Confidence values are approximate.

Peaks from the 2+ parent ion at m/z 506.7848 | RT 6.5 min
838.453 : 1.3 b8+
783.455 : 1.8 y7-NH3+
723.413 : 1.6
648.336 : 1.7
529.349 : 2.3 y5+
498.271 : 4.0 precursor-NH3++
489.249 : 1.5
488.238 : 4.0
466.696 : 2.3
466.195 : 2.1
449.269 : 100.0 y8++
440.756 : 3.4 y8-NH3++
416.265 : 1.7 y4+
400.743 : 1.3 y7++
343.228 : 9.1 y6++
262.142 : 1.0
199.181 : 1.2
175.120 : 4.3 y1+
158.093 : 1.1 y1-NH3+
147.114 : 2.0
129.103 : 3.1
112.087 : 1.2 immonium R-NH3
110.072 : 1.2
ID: DPDRLVAAR [confident]
Modified residues: none
Matched intensity: 86%
Cleavages seen: 6 of 8
Protein: Glutamine--fructose-6-phosphate aminotransferase [isomerizing] (glmS, A0A8S0VW29)
Position in protein: 166-174
Species: Acididesulfobacillus acetoxydans
Measured neutral mass: 1011.555 Da
Order not shown by the fragments: V6-A8

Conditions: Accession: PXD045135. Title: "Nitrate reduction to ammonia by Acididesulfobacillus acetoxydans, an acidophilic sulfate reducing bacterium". Sample origin: Acididesulfobacillus acetoxydans. Peptides were generated by digestion with trypsin. The mass spectrometer used was Orbitrap Exploris 480, with HCD as the fragmentation method.